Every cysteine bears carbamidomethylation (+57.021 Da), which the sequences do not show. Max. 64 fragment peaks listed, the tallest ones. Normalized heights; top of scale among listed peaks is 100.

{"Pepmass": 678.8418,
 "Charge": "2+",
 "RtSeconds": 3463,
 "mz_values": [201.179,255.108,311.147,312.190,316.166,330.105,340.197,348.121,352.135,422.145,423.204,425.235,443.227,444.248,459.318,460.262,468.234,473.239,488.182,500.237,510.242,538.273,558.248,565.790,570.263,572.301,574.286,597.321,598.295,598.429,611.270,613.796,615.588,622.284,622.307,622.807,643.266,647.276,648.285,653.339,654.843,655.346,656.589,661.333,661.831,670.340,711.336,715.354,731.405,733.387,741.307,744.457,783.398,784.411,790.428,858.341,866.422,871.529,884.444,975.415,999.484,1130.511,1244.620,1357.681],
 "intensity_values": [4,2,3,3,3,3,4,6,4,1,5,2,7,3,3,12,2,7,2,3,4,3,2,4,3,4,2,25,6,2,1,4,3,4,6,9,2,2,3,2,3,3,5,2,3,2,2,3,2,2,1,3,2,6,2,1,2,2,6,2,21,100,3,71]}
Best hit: LIMDTWHWVR, probability 99%
Modified residues: none; Chemical formula: C64H93N17O14S; Intensity explained: 43%; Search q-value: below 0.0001; Measured neutral mass: 1355.669 Da
Annotated peaks:
y3 460.262
y4 597.321
y5 783.398
y6 884.444
y7²⁺ 500.237
y8 1130.511
y9²⁺ 622.307
b4 473.239
b5 574.286
internal MDT 348.121
internal TWHW 611.270
y9²⁺ M+1 622.807

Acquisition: Digestion: trypsin.